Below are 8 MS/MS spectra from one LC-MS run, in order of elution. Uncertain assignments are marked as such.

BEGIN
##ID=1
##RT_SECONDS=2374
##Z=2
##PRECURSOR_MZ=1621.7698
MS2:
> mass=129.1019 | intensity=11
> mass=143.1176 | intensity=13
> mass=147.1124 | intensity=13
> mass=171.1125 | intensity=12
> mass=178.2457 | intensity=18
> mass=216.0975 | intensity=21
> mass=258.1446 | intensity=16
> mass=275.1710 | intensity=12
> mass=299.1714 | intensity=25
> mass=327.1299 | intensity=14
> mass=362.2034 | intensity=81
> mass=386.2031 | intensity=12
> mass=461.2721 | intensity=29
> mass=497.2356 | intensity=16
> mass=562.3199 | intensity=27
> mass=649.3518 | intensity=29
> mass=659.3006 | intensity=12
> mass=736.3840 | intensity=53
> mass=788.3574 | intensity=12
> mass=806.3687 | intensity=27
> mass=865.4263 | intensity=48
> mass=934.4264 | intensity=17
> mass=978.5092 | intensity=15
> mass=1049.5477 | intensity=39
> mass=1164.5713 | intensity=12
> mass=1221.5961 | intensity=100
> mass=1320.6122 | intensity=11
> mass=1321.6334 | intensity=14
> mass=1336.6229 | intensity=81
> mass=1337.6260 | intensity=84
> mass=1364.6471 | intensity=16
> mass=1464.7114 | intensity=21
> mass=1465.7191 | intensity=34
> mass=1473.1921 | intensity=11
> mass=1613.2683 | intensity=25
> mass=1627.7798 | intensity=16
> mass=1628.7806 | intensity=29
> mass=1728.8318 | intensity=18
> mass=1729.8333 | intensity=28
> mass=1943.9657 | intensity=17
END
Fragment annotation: none made
Candidates, best first: unknown

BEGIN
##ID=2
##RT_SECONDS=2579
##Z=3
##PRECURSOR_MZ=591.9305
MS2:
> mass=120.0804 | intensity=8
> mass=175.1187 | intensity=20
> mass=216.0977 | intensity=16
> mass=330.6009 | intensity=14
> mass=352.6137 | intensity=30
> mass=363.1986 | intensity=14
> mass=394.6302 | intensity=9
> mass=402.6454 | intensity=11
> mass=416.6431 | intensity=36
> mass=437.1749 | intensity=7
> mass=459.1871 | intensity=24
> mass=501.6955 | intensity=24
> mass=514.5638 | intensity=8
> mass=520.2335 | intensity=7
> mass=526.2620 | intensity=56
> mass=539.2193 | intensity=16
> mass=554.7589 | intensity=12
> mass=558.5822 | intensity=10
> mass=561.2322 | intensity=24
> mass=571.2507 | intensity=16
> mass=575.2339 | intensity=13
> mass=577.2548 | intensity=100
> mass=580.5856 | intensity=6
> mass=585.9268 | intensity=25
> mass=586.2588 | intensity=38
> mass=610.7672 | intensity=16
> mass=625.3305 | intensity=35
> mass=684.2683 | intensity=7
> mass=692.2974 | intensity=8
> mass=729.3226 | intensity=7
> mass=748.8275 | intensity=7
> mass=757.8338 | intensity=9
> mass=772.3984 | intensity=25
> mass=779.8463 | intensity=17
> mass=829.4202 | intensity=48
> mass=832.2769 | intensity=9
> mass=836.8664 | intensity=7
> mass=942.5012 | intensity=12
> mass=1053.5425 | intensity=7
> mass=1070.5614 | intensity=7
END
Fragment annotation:
- y1, 175.12
- y3, 363.20
- y4, 526.26
- y5, 625.33
- y6, 772.40
- y7, 829.42
- y8, 942.50
- y9, 1070.56
- y12(2+), 729.32
- y13(2+), 779.85
- y13(3+), 520.23
- y14(2+), 836.87
- b2, 216.10
- b7, 832.28
- y9-NH3, 1053.54
- prec-H2O(3+), 585.93
- prec-NH3(3+), 586.26
- immonium F, 120.08
Candidates, best first:
* TNTSFDQIGFVYSTR and a calcium ion in place of two protons (+37.947 Da), position not fixed by the fragments 90%

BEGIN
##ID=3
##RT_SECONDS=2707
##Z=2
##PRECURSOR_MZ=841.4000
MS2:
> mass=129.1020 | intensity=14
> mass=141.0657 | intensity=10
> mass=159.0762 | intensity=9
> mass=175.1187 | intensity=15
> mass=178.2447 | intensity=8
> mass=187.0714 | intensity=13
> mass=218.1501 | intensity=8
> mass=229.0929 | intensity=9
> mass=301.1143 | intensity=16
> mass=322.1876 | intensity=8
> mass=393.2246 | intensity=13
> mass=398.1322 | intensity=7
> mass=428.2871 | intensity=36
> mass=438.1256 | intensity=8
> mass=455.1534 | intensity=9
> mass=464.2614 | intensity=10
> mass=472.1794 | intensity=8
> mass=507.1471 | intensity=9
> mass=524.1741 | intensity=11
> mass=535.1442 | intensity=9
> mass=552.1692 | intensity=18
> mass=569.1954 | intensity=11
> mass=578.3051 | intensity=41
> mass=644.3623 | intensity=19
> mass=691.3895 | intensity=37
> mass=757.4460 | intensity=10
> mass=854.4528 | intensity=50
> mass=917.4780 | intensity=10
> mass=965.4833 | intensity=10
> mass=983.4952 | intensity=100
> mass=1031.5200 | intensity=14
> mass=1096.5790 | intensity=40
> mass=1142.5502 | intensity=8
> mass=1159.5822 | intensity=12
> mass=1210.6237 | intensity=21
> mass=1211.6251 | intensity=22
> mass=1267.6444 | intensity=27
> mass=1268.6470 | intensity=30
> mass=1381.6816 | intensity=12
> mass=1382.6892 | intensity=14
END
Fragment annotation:
- y1, 175.12
- y2, 322.19
- y3, 393.22
- y4, 464.26
- y5, 578.31
- y6, 691.39
- y7, 854.45
- y8, 983.50
- y9, 1096.58
- y10, 1210.62
- y11, 1267.64
- y12, 1381.68
- b2, 187.07
- b3, 301.11
- b5, 472.18
- y8-H2O, 965.48
- b4-NH3, 398.13
- b5-NH3, 455.15
- b6-NH3, 569.20
- a2, 159.08
- internal NN, 229.09
- y10 iso1, 1211.63
- y11 iso1, 1268.65
- y12 iso1, 1382.69
Candidates, best first:
* N(deam)ANNGNIEYINAAFR 95%
PTMs: deamidation on N1
Bonds covered: 13 of 14

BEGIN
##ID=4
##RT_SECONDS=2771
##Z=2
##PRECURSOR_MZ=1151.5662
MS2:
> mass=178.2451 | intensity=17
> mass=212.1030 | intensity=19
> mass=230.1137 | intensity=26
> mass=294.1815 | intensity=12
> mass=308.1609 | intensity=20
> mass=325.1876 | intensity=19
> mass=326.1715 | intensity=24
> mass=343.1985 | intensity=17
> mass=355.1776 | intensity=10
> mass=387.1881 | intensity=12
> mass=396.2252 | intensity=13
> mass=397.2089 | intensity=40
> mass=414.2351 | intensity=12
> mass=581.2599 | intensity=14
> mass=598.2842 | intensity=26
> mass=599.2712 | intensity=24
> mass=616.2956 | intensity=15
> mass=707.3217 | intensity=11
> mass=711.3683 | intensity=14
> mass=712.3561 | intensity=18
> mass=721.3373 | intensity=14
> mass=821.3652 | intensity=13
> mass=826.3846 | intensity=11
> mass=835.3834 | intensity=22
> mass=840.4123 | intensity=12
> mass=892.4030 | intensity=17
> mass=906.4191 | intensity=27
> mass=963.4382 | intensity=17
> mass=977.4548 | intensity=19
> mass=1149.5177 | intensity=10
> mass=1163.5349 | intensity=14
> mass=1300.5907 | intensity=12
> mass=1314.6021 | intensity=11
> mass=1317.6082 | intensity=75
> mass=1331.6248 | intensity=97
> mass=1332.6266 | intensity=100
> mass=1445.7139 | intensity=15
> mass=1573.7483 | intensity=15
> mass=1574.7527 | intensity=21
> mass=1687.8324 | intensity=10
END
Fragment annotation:
- y6, 721.34
- y7, 835.38
- y8, 906.42
- y9, 977.45
- y10, 1163.53
- y12, 1331.62
- y14, 1573.75
- b2, 230.11
- b3, 343.20
- b4, 414.24
- b6, 616.30
- y12-NH3, 1314.60
- b2-H2O, 212.10
- b3-H2O, 325.19
- b3-NH3, 326.17
- b4-H2O, 396.23
- b4-NH3, 397.21
- b6-H2O, 598.28
- b6-NH3, 599.27
- b7-H2O, 711.37
- b7-NH3, 712.36
- b8-H2O, 840.41
- internal PAW, 355.18
- internal LASD, 387.19
- y12 iso1, 1332.63
- y14 iso1, 1574.75
Candidates, best first:
* QTLASDIEIPAWAANSQSE(me)EK 30%
* QTLASDIEIPAWAANSQSEE(me)K 30%
* QTLASDIE(me)IPAWAANSQSEEK 5%
* another sequence or form 35%
The site of the modification is ambiguous.

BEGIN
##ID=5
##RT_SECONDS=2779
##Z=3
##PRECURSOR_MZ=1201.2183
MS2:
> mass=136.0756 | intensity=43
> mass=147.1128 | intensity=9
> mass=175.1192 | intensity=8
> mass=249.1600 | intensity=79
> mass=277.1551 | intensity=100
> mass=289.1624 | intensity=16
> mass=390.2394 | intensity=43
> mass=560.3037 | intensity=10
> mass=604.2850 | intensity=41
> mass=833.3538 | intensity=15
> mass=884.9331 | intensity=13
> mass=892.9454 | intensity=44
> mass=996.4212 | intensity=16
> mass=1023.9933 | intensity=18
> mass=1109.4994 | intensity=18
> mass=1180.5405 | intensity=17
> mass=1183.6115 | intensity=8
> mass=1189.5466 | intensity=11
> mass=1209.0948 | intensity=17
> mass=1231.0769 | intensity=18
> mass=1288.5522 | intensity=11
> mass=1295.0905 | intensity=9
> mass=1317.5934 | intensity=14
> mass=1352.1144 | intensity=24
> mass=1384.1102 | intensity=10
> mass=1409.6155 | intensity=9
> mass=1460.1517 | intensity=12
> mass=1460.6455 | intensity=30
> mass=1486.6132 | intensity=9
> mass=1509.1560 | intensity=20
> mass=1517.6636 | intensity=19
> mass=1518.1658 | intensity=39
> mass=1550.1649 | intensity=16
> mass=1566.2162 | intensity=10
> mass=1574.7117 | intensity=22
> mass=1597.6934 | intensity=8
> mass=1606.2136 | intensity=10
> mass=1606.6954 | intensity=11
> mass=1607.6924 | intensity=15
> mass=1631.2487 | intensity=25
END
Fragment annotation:
- y1, 175.12
- y2, 289.16
- y4, 604.29
- y7, 833.35
- y8, 996.42
- y9, 1109.50
- y10, 1180.54
- y11, 1317.59
- y15(2+), 892.95
- y17(2+), 1023.99
- y23(2+), 1384.11
- y27(2+), 1606.21
- b2, 277.16
- b3, 390.24
- y23-CH4SO(2+), 1352.11
- y27-NH3(2+), 1597.69
- a2, 249.16
- immonium Y, 136.08
Candidates, best first:
* LYLLDTDNEM(ox)NSEFDRPITHALYGGDWENR isolated at M+1 85%
* another sequence or form 15%
PTMs: oxidation on M10
Bonds covered: 13 of 29

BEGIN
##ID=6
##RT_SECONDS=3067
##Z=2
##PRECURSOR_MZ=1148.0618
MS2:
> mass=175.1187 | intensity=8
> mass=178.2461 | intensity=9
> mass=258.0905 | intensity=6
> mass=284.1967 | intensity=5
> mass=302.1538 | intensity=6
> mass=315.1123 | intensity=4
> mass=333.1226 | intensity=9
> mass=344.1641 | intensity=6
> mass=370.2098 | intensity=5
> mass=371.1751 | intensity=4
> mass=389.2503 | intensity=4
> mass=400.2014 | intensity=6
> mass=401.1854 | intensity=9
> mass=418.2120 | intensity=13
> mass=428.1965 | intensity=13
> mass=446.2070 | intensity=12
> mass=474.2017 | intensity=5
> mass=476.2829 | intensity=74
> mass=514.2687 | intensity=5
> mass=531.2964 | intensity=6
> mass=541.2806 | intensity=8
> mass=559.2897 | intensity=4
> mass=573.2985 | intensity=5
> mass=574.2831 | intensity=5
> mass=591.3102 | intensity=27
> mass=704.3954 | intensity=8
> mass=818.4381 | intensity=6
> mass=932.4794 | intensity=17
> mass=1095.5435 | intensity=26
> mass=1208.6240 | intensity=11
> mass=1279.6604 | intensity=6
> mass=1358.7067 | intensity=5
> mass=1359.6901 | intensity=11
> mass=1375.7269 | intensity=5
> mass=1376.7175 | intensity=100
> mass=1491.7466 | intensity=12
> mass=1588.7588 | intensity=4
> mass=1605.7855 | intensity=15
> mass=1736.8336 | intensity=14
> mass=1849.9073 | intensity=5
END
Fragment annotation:
- y1, 175.12
- y3, 389.25
- y4, 476.28
- y5, 591.31
- y6, 704.40
- y7, 818.44
- y8, 932.48
- y9, 1095.54
- y10, 1208.62
- y11, 1279.66
- y12, 1376.72
- y13, 1491.75
- y14, 1605.79
- y15, 1736.83
- y16, 1849.91
- b4, 333.12
- b5, 446.21
- b6, 559.29
- y5-H2O, 573.30
- y5-NH3, 574.28
- y12-H2O, 1358.71
- y12-NH3, 1359.69
- y14-NH3, 1588.76
- b3-H2O, 258.09
- b4-H2O, 315.11
- b5-H2O, 428.20
- b6-H2O, 541.28
- a5, 418.21
- a6, 531.30
- internal GLL, 284.20
- internal MGL, 302.15
- internal LMND, 474.20
Candidates, best first:
* GSMGLLMNDPALYNNLN(deam)STLR 99%
PTMs: deamidation on N17
Bonds covered: 16 of 20

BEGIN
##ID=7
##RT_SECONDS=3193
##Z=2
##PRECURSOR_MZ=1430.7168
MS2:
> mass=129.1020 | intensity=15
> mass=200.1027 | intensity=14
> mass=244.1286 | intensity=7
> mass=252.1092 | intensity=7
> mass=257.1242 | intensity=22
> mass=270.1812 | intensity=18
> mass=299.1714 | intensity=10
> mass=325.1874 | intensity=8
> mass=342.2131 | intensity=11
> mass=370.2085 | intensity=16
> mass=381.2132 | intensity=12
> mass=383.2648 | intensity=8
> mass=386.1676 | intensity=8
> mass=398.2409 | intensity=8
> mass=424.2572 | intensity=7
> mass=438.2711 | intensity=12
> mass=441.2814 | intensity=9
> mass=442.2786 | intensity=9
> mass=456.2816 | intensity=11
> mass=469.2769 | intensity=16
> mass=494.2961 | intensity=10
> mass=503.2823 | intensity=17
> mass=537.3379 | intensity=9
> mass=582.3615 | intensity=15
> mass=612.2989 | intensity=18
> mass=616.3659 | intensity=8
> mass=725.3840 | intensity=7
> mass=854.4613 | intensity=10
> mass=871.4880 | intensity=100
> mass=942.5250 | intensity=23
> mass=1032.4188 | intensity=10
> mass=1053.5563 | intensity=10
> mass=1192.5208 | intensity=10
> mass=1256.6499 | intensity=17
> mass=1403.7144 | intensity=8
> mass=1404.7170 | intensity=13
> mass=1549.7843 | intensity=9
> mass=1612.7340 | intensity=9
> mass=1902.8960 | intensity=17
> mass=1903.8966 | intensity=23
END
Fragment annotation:
- y17, 1903.90
- b2, 200.10
- b3, 257.12
- b4, 370.21
- b5, 469.28
- b6, 582.36
- y1-H2O, 129.10
- y8-H2O, 854.46
- y10-H2O, 1053.56
- a4, 342.21
- a5, 441.28
- internal GLV, 270.18
- internal QGL, 299.17
- internal GLVI, 383.26
- internal GEQA, 386.17
- internal QGLV, 398.24
Candidates, best first:
* AQGLVILDFPC(cam)NQFGEQAPGTLS(fo)EIK 25%
* AQGLVILDFPC(cam)NQFGEQAPGT(fo)LSEIK 10%
* another sequence or form 65%
The site of the modification is ambiguous.

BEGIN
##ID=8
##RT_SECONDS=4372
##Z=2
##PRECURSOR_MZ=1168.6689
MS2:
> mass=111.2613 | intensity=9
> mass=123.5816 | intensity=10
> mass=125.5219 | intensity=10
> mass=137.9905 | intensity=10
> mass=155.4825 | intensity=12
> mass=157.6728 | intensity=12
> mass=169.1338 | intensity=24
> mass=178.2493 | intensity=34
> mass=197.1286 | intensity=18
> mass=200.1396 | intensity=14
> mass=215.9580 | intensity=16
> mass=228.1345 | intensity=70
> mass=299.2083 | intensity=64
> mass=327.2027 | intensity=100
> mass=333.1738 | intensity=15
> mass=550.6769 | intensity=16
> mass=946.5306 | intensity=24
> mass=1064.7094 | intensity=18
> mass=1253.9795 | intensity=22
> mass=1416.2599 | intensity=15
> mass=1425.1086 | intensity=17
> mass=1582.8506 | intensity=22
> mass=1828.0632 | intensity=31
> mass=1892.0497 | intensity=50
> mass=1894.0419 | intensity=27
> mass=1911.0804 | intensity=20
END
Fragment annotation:
- y15, 1582.85
- b2, 228.13
- b3, 327.20
- a2, 200.14
- a3, 299.21
Candidates, best first:
* LNVIELAPKGTGKSYVFGNISK isolated at M+1 60%
* another sequence or form 40%

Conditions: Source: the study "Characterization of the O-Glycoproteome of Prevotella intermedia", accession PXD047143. Sample: Prevotella intermedia ATCC 25611 = DSM 20706. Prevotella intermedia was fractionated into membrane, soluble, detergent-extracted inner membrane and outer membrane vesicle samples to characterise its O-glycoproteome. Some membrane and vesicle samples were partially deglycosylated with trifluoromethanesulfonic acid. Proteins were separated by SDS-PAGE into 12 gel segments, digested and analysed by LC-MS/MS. Experimental condition: strain: ATCC 25611. Digested with trypsin. Measured on Orbitrap Fusion Lumos.